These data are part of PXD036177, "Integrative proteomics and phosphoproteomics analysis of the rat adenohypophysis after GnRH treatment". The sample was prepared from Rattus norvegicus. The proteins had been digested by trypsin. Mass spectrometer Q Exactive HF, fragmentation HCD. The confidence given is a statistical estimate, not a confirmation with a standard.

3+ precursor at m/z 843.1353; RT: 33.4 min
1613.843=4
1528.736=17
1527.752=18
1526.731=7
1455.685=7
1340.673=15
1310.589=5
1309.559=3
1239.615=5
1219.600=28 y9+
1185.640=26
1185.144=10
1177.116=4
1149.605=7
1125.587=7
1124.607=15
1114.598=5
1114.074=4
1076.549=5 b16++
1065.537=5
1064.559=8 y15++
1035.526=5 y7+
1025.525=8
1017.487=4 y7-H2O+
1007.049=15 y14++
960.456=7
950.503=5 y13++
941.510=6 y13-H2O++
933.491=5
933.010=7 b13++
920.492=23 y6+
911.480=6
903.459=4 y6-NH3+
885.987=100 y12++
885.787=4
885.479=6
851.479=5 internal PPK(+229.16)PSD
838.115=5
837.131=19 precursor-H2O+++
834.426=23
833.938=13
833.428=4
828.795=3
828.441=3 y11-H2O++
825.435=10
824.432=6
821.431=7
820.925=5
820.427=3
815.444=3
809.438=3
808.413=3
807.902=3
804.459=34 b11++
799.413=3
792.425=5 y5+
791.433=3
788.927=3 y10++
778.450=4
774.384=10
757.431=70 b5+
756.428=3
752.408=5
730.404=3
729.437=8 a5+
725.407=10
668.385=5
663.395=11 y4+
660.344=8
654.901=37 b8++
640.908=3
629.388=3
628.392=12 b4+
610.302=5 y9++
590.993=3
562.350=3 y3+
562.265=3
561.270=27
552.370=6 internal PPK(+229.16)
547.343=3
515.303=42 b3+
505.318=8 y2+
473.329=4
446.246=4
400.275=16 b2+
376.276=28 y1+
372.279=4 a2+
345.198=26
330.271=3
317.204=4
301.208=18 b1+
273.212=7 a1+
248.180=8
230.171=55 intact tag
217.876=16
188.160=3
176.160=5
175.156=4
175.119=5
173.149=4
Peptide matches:
1. (+229.16)-AVDLEPPK(+229.16)PSDQETGEK(+229.16) - secure
Precursor error: +2.2 ppm | Matched intensity: 56% | Backbone bonds with an ion: 14 of 16 | Observed mass: 2526.384 Da | Order not fixed by the main ion series: P9-S10